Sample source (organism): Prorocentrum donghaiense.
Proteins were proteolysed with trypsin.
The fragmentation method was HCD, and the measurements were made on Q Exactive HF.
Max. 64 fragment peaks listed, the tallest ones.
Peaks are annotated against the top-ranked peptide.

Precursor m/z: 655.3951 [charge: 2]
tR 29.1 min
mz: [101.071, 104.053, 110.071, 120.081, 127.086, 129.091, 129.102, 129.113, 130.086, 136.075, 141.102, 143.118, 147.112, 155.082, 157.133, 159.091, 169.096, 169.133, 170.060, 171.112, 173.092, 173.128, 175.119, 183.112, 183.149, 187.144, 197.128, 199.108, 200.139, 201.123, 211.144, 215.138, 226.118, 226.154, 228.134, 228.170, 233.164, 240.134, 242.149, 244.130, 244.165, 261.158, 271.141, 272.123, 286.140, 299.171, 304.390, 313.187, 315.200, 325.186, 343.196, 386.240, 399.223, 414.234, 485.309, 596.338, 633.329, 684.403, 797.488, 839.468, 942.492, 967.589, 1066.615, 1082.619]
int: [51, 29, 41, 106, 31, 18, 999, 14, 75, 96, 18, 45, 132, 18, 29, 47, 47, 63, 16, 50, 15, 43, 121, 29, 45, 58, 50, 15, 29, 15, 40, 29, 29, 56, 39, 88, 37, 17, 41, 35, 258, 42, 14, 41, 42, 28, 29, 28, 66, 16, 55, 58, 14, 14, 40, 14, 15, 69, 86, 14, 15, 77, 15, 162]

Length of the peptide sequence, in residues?
The peptide is 13 residues long.

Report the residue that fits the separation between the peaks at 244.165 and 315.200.
The observed gap, 71.035, agrees with the residue mass of alanine (A), 71.037.

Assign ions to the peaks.
147.112: y1; 244.165: y2; 315.200: y3; 386.240: y4; 485.309: y5; 684.403: y7; 797.488: y8; 967.589: y10; 1082.619: y11; 228.170: b2; 343.196: b3; 1066.615: b11; 129.102: y1-H2O; 130.086: y1-NH3; 226.154: y2-H2O; 596.338: y6-NH3; 211.144: b2-NH3; 325.186: b3-H2O; 240.134: int. AAP; 242.149: int. VAA; 286.140: int. DGL; 299.171: int. AQV; 313.187: int. LAQ; 399.223: int. DGLL; 414.234: int. KDGL; 101.071: Q immonium

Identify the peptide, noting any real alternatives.
VKDGLLAQVAAPK 99%

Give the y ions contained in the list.
y1, y2, y3, y4, y5, y7, y8, y10 and y11.